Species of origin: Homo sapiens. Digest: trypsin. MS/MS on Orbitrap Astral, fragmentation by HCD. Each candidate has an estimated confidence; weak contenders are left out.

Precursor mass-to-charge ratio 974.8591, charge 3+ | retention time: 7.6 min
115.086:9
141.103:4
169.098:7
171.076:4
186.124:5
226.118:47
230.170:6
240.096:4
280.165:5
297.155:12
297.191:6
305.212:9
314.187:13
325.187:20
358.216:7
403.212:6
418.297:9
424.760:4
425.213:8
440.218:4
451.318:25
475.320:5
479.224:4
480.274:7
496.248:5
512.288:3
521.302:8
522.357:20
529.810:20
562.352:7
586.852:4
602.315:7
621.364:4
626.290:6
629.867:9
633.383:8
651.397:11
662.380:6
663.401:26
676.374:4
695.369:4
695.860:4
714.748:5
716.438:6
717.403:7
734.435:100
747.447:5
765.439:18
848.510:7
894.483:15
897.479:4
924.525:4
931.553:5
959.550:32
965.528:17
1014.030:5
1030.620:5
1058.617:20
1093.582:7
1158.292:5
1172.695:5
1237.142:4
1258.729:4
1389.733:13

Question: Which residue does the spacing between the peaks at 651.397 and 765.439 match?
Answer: Subtraction gives 114.042, which matches the residue mass of asparagine (N) (114.043).

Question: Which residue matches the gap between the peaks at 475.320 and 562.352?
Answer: The residue matching the gap of 87.032 is serine (S), residue mass 87.032.

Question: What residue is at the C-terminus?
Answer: Lysine, K.

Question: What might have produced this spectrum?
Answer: (tmtpro)-LGSTAPQVLSTSSPAQQAENEAK(tmtpro)
ID confidence: 0.99

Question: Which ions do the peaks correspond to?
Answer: 141.103 [internal AP-CO], 169.098 [internal AP], 226.118 [internal PQ], 297.155 [internal APQ], 305.212 [tag ion], 325.187 [internal PQV], 418.297 [b_1], 425.213 [internal PAQQ], 451.318 [y_1], 475.320 [b_2], 496.248 [internal PAQQA], 522.357 [y_2], 562.352 [b_3], 602.315 [y_8-H2O 2+], 633.383 [y_3-H2O], 651.397 [y_3], 663.401 [b_4], 695.369 [y_10 2+], 716.438 [b_5-H2O], 734.435 [b_5], 765.439 [y_4], 894.483 [y_5], 931.553 [a_7], 959.550 [b_7], 965.528 [y_6], 1030.620 [a_8], 1058.617 [b_8], 1093.582 [y_7], 1258.729 [b_10], 1389.733 [y_10]

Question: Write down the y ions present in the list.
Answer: y1, y2, y3, y4, y5, y6, y7 and y10.

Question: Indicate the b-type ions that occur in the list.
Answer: b1, b2, b3, b4, b5, b7, b8 and b10.